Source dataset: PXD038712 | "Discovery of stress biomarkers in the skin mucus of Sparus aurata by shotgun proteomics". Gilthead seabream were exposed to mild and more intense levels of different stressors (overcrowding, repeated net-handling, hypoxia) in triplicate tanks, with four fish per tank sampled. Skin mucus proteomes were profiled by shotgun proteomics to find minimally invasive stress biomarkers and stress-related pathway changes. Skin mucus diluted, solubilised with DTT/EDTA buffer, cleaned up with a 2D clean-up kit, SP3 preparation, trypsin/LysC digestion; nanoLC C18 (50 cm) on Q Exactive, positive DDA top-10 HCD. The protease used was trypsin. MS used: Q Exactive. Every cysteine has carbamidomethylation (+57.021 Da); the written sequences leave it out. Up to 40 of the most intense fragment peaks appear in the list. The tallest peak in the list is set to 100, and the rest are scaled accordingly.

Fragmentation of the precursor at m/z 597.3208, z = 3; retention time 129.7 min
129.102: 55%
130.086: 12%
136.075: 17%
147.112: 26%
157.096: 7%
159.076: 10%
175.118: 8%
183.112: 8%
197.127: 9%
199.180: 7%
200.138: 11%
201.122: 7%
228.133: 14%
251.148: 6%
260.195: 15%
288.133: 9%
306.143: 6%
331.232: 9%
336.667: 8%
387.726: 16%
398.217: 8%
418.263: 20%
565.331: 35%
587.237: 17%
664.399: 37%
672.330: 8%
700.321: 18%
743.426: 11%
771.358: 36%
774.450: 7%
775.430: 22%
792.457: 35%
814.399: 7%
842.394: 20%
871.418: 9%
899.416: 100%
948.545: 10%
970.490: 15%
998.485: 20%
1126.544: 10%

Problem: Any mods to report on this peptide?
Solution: Modifications to report: none.

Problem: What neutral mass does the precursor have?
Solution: Computed: 1788.941 Da. Method: (m/z − 1.00728) × 3.

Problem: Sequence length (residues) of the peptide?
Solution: It contains 17 residues.

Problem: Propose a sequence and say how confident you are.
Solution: DADREIAAGVQVFSALK
Match confidence: 0.99

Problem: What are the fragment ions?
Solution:
b9	899.416
y1-H2O	129.102
y6	664.399
b7	771.358
y5	565.331
y7	792.457
y1	147.112
y7-NH3	775.430
b8	842.394
b10	998.485
y4	418.263
b6	700.321
b5	587.237
y7-H2O++	387.726
y2	260.195
a10	970.490
int(VQ)	228.133
y1-NH3	130.086
int(VQ-CO)	200.138
y9	948.545
a2	159.076
b11	1126.544
a9	871.418
y3	331.232
int(FSA-H2O)	288.133
a6	672.330
y4-NH3++	201.122
a8	814.399
y7-H2O	774.450
int(GV)	157.096
int(FSA)	306.143